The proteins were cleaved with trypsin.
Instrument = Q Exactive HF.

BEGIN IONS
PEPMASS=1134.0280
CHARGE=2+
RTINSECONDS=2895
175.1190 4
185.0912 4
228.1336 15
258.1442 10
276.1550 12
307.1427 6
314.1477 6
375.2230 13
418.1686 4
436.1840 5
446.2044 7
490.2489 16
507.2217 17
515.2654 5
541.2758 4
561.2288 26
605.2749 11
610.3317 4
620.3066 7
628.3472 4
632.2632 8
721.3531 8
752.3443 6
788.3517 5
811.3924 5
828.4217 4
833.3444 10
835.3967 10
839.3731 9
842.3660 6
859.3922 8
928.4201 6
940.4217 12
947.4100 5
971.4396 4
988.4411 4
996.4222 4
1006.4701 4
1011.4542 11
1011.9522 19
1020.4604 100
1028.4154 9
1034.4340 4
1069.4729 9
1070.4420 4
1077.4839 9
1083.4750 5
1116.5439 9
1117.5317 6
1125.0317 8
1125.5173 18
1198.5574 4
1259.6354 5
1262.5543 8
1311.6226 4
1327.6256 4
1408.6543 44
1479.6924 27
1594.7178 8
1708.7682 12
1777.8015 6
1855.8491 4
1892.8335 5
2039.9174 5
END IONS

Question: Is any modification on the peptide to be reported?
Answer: No, none.

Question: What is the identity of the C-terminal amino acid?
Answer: Lysine, symbol K.

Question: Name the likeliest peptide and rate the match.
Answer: LNPSFNDAPNKETSFDDVEK [99%]

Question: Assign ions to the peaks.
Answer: 276.1550 -> y2 +EK; 375.2230 -> y3 +V; 490.2489 -> y4 +D; 605.2749 -> y5 +D; 752.3443 -> y6 +F; 839.3731 -> y7 +S; 940.4217 -> y8 +T; 1069.4729 -> y9 +E; 1408.6543 -> y12 +PNK; 1479.6924 -> y13 +A; 1594.7178 -> y14 +D; 1708.7682 -> y15 +N; 928.4201 -> y16++ +F; 2039.9174 -> y18 +PS; 1020.4604 -> y18++; 1077.4839 -> y19++ +N; 228.1336 -> b2 +LN; 788.3517 -> b7; 859.3922 -> b8 +A; 1327.6256 -> b12; 1777.8015 -> b16; 1892.8335 -> b17 +D; 258.1442 -> y2-H2O; 1011.4542 -> y18-H2O++; 1011.9522 -> y18-NH3++; 541.2758 -> b5-H2O; 842.3660 -> b8-NH3; 1125.5173 -> precursor-NH3++; 185.0912 -> int(PS); 446.2044 -> int(NPSF); 561.2288 -> int(PSFND); 632.2632 -> int(PSFNDA)

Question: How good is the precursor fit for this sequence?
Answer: Calculation gives m/z 1134.0268, hence an error of +1.1 ppm.

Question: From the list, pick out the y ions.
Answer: y2, y3, y4, y5, y6, y7, y8, y9, y12, y13, y14, y15, y16, y18 and y19.

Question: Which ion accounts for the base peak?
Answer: The peak at m/z 1020.4604 comes from y18++, that is, the last 18 residues (PSFNDAPNKETSFDDVEK), charge 2+.

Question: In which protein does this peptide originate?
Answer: Glycogen debranching enzyme (A0A7M7IZC2), residues 250 to 269 (not unique: other genes encoding it, 2).